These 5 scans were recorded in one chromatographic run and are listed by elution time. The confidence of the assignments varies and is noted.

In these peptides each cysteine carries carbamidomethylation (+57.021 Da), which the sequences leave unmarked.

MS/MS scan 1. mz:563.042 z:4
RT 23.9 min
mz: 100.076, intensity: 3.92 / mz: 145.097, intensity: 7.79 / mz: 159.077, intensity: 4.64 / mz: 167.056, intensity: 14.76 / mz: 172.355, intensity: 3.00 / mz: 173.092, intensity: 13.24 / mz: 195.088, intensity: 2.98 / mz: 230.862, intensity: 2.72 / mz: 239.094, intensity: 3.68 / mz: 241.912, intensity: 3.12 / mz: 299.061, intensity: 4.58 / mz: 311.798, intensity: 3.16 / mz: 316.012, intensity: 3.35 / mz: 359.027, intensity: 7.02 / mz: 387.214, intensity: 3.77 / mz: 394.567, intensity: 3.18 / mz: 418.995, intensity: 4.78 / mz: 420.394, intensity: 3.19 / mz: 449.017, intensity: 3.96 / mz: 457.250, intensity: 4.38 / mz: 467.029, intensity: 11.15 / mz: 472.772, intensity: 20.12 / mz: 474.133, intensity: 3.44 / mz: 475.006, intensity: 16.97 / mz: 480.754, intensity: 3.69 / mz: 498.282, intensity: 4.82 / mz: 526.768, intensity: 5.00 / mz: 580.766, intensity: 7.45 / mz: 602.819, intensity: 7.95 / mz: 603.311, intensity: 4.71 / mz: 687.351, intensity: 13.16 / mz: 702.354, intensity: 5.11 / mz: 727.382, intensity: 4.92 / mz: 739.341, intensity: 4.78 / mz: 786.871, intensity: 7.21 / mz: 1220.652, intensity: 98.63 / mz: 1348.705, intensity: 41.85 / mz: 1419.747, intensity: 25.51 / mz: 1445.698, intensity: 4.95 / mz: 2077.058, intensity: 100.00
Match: ATASRGASQAGAPQGRVPEARPN 90%
Explained peaks: 2077.06 [y(21)], 1220.65 [y(11)], 1348.71 [y(13)], 1419.75 [y(14)], 173.09 [b(2)], 145.10 [a(2)], 702.35 [b(8)], 159.08 [internal-AS], 457.25 [y(4)]

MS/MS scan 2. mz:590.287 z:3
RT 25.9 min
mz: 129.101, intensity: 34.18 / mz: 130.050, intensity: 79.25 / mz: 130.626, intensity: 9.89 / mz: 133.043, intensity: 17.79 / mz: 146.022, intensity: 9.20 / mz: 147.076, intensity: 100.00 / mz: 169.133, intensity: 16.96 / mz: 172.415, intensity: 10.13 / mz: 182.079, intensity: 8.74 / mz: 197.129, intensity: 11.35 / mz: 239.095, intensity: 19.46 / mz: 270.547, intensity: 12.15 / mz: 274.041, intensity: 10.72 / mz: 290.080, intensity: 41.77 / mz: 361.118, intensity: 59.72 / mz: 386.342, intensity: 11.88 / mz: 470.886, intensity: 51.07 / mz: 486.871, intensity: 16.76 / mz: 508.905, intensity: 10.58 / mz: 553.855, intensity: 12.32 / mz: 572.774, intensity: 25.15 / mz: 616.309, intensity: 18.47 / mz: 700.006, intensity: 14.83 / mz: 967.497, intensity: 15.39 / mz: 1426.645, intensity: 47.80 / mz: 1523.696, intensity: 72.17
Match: CEAVCGKPKNPANPVQ 90%
Explained peaks: 147.08 [y(1)], 130.05 [y(1)-NH3], 1523.70 [b(14)], 361.12 [b(3)], 1426.65 [b(13)], 290.08 [b(2)], 572.77 [b(10)++], 133.04 [a(1)], 169.13 [internal-PV-CO], 197.13 [internal-PV]

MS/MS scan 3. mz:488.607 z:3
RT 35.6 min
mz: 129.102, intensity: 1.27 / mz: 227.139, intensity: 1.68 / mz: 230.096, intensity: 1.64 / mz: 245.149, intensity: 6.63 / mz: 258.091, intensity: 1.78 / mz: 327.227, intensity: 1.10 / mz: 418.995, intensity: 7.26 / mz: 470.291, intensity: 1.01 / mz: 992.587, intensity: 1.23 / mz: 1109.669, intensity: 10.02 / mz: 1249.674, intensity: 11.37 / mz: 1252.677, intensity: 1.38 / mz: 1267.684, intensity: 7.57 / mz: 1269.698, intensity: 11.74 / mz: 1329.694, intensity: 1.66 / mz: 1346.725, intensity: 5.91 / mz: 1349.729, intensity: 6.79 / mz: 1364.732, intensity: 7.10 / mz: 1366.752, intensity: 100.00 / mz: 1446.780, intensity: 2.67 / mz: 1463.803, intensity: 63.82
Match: PPCPGRIRHFKV 90%
Explained peaks: 1366.75 [y(11)], 1463.80 [precursor], 1269.70 [y(10)], 1109.67 [y(9)], 1349.73 [y(11)-NH3], 1346.73 [b(11)], 258.09 [internal-PC], 1329.69 [b(11)-NH3], 230.10 [internal-PC-CO], 1252.68 [y(10)-NH3]

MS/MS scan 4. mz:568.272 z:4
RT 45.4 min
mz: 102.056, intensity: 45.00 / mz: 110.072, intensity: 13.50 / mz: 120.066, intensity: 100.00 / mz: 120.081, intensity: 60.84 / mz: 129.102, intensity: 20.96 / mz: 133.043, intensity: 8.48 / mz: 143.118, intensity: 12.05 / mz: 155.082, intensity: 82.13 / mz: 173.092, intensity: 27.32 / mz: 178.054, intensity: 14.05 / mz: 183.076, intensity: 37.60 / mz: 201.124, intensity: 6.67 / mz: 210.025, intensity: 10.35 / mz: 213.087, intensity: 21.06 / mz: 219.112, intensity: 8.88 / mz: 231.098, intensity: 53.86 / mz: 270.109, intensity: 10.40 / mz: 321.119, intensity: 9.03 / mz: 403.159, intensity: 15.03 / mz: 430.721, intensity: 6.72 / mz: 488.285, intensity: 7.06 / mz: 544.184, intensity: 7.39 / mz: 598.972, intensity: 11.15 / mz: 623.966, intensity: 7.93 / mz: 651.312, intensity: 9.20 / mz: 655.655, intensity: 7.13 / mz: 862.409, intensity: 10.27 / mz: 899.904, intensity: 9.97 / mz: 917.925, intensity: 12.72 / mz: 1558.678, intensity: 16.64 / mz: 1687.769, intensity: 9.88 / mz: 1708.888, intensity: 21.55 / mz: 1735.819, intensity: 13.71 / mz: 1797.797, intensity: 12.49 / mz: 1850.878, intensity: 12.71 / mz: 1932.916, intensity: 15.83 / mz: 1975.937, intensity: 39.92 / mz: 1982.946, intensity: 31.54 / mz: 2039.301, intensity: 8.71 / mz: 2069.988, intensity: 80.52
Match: EASNCFAIRHFENKFAVET 60%; else another sequence or form 40%
Explained peaks: 120.07 [y(1)], 2069.99 [y(17)], 120.08 [immonium F], 231.10 [y(2)-H2O], 102.06 [a(1)], 183.08 [b(2)-H2O], 1982.95 [y(16)], 173.09 [a(2)], 1708.89 [y(14)], 1558.68 [b(13)-H2O], 110.07 [immonium H], 917.93 [b(15)-NH3++], 1850.88 [y(15)-H2O], 270.11 [b(3)-H2O], 1687.77 [b(14)-NH3], 219.11 [internal-FA], 133.04 [immonium C(cam)], 544.18 [b(5)-H2O]

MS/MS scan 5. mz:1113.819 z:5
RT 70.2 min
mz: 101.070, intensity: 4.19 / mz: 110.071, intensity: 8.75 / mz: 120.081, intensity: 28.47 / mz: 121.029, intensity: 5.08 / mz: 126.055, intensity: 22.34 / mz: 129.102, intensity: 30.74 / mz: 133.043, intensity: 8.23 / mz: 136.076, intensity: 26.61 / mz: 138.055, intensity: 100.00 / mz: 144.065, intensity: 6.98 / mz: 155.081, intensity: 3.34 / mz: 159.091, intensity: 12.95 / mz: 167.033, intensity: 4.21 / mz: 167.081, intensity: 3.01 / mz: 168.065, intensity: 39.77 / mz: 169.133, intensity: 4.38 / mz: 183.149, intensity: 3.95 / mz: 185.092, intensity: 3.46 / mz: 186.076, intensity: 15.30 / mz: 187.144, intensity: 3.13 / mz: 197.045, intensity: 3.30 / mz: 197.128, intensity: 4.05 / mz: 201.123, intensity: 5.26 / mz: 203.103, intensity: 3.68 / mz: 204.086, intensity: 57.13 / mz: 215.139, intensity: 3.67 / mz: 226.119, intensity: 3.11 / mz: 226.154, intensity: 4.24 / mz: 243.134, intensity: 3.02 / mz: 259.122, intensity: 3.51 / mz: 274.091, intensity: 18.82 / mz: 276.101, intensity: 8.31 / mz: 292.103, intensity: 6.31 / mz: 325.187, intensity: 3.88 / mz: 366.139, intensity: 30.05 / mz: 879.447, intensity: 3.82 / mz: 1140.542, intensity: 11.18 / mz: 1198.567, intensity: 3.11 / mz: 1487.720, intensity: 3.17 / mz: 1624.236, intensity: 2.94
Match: unidentified

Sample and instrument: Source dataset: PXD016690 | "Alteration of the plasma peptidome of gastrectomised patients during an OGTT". Biological source: Homo sapiens. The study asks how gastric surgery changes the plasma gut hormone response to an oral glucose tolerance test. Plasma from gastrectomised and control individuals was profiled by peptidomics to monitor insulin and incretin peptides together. Experimental condition: material: blood plasma; extract: acetonitrile precipitation and HLB solid-phase extraction (peptides). A protease was not used on the sample before the peptides were measured. Source instrument: Q Exactive.